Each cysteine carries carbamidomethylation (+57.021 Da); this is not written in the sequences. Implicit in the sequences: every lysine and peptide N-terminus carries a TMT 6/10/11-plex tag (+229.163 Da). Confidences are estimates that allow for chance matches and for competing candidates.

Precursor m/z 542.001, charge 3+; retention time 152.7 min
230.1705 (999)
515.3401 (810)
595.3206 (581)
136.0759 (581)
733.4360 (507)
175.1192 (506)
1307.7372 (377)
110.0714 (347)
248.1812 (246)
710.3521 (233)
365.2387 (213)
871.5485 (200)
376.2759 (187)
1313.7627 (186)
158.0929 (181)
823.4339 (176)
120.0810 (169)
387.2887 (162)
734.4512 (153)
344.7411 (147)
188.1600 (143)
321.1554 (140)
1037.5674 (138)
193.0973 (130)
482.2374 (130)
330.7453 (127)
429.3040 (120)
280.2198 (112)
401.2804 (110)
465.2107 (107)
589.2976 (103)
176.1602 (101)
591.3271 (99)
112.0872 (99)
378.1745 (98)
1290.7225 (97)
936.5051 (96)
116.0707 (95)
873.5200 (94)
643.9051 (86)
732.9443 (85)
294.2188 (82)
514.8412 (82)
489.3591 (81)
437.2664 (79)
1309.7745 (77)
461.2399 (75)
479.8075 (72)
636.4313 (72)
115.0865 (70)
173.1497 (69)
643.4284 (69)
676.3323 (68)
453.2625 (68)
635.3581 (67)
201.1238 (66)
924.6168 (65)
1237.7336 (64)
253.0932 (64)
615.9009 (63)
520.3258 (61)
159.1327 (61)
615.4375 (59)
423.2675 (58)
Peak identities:
mz,ion
112.0872,Imm-R-17
136.0759,Imm-Y
158.0929,y1-17
175.1192,y1
230.1705,intact tag
294.2188,b1^2+
321.1554,y2-17
344.7411,b2^2+
378.1745,y3-17
401.2804,b3^2+
465.2107,y4-17
482.2374,y4
515.3401,b5^2+
595.3206,y5
643.9051,b8^2+
710.3521,y6
823.4339,y7
936.5051,y8
1037.5674,y9
Sequence: KTLLDISGYR [99%]
Theoretical neutral mass: 1622.9761 Da; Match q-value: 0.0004; Precursor neutral mass: 1622.981 Da

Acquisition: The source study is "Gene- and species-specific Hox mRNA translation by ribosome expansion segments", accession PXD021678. The sample under study is from Mus musculus. Conditions of this sample: strain: C3H/10T1/2; material: cell lysate; extract: 4xS1m aptamer RNA pulldown, RNase A eluate. Peptides were generated by digestion with trypsin. Mass spectrometer LTQ Orbitrap Elite, fragmentation HCD.